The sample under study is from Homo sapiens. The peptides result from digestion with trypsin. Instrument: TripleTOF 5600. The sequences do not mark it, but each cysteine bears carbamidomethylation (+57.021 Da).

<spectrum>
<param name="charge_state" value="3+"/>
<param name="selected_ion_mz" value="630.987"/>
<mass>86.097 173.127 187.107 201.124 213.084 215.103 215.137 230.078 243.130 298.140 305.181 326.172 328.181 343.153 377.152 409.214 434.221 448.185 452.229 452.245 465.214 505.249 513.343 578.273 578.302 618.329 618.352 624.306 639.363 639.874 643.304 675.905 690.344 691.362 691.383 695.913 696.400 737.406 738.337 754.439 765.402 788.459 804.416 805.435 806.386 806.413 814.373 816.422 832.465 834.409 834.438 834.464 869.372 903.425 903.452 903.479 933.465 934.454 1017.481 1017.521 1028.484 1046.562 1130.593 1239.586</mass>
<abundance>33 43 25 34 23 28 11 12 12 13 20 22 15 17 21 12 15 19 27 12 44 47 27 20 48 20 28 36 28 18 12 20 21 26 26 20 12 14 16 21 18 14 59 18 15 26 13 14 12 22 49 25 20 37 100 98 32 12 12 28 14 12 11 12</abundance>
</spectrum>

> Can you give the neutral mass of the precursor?
1889.939 Da [(m/z − 1.00728) × 3].

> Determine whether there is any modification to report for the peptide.
No, there is none to report.

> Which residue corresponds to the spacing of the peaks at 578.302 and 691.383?
The separation is 113.081, consistent with leucine or isoleucine (L/I) at residue mass 113.084.

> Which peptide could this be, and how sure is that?
1. SLIDNFALNPDILCSAK, 99%

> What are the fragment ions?
86.097: imm L/I | 173.127: a2+ | 201.124: b2+ | 305.181: y3+ | 326.172: int(PDI) | 448.185: y4-NH3+ | 452.229: y8++ | 465.214: y4+ | 578.302: y5+ | 690.344: b6+ | 691.383: y6+ | 806.413: y7+ | 903.452: y8+ | 1017.521: y9+ | 1130.593: y10+

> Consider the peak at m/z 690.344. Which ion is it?
For m/z 690.344, the assignment is b6+: the first 6 residues (SLIDNF), charge 1+.

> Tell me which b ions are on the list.
b2 and b6.

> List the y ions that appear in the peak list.
y3, y4, y5, y6, y7, y8, y9 and y10.